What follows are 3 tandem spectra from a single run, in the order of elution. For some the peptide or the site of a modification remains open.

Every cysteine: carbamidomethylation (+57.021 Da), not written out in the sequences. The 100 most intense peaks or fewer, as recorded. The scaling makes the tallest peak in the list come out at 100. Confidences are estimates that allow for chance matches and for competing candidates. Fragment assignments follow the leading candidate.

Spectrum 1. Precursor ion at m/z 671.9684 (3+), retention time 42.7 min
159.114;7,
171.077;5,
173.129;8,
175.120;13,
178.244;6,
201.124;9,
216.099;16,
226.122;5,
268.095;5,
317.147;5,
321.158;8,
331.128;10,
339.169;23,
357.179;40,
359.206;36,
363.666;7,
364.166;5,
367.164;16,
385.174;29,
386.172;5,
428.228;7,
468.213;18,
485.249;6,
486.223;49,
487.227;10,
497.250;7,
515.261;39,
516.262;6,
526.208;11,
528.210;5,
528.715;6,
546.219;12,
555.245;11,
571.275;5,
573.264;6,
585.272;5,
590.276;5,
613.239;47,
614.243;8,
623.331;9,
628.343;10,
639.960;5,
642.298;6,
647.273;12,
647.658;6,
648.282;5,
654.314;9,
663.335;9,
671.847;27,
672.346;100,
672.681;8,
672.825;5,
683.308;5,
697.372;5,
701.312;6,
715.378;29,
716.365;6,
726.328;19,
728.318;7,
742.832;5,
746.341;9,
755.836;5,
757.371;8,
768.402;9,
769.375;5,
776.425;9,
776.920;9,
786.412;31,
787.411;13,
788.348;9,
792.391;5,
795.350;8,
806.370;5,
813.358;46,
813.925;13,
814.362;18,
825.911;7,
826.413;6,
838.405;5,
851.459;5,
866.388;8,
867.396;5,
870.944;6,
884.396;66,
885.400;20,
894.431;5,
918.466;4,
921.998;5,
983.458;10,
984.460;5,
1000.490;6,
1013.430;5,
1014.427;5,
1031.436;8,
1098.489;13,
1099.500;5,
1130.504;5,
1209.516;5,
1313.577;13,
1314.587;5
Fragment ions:
a2: 171.077
VT-CO internal: 173.129
y1: 175.120
VT internal: 201.124
SQ internal: 216.099
b3-H2O: 268.095
TSQ internal: 317.147
SQD internal: 331.128
a4: 357.179
y3: 359.206
y6++: 363.666
y6++ iso1: 364.166
b4-H2O: 367.164
b4: 385.174
y4-H3PO4: 428.228
b5-H2O: 468.213
b5: 486.223
b5 iso1: 487.227
y5-H3PO4: 515.261
y5-H3PO4 iso1: 516.262
y4: 526.208
b6-H2O: 555.245
b6: 573.264
y5: 613.239
y5 iso1: 614.243
y6-H3PO4: 628.343
b7-H2O: 683.308
b7: 701.312
y7-H3PO4: 715.378
y6: 726.328
y14-H2O++: 755.836
y8-H3PO4: 786.412
y8-H3PO4 iso1: 787.411
b8: 788.348
y7-H2O: 795.350
y15-H2O++: 806.370
y7: 813.358
y7 iso1: 814.362
y8-H2O: 866.388
y8-H2O iso1: 867.396
y8: 884.396
y8 iso1: 885.400
y9: 983.458
y9 iso1: 984.460
b10-H2O: 1013.430
b10-H2O iso1: 1014.427
b10: 1031.436
y10: 1098.489
y10 iso1: 1099.500
b11: 1130.504
y11-NH3: 1209.516
y12: 1313.577
y12 iso1: 1314.587
ID: (pyro)-QSSVTSQSQDVASLSS(ph)PSR
How sure: confident
Order taken from the database: Q1-V4, P17-S18

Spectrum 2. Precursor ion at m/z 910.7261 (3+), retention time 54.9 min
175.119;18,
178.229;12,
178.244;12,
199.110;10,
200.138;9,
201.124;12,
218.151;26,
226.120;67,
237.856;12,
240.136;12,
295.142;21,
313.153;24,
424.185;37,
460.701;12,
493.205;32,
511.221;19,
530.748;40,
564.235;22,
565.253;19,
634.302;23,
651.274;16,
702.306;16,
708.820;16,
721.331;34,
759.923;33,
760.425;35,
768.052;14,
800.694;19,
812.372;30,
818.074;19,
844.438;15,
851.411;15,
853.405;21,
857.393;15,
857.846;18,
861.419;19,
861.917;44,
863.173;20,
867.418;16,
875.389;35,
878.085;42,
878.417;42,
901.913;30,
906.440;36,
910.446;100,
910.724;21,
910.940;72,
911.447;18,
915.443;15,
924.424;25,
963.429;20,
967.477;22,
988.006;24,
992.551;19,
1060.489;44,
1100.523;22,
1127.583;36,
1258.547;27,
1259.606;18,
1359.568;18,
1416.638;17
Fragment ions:
y2-H2O: 200.138
y2-NH3: 201.124
y2: 218.151
SPQ-H2O internal: 295.142
SPQ internal: 313.153
b4: 424.185
b5-H2O: 493.205
b5: 511.221
y10++: 530.748
y5: 634.302
b7-H2O: 651.274
y14-H3PO4++: 708.820
y6: 721.331
y17-H3PO4++: 875.389
parent+++: 910.724
y9: 963.429
y10: 1060.489
y12-H3PO4: 1258.547
ID: (pyro)-QSPQSASLTFGEGTES(ph)PGGQSCQQAK
How sure: probable
Order taken from the database: Q1-Q4, A6-S16, G18-Q20, C22-Q24, A25-K26

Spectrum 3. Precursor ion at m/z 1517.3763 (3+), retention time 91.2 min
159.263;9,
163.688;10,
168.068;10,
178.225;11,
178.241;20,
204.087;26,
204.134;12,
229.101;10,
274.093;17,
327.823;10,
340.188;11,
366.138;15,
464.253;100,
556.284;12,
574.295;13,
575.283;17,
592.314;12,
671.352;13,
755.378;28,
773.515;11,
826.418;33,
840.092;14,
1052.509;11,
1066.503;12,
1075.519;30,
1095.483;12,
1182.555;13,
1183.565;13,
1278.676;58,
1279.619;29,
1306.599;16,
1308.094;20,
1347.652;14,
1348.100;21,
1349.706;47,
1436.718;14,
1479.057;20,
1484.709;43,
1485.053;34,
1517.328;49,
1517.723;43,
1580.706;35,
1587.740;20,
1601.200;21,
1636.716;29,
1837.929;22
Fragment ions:
y2: 204.134
PEI internal: 340.188
y4: 464.253
y5-NH3: 575.283
y5: 592.314
y6: 755.378
y7: 826.418
b19-H2O++: 1075.519
y11: 1278.676
y22++: 1306.599
b23-H3PO4++: 1308.094
b23-H2O++: 1348.100
y12: 1349.706
y26-H3PO4++: 1436.718
parent-H3PO4+++: 1484.709
parent-H3PO4+++ iso1: 1485.053
b13: 1580.706
b28-H3PO4++: 1587.740
b27++: 1601.200
b28++: 1636.716
y16: 1837.929
ID: IADFGMCKENIWDGVTTKTFCGT(ph)PDYIAPEIIAYQPYGK
How sure: unlikely
Competing matches: IADFGMCKENIWDGVT(ph)TKTFCGTPDYIAPEIIAYQPYGK (unlikely); IADFGMCKENIWDGVTT(ph)KTFCGTPDYIAPEIIAYQPYGK (unlikely); IADFGMCKENIWDGVTTKT(ph)FCGTPDYIAPEIIAYQPYGK (unlikely)

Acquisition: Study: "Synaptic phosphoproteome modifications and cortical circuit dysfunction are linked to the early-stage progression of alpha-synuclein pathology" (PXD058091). Sampled organism(s): Mus musculus. Digest: trypsin. Spectra were acquired by HCD fragmentation; the instrument was Orbitrap Fusion Lumos.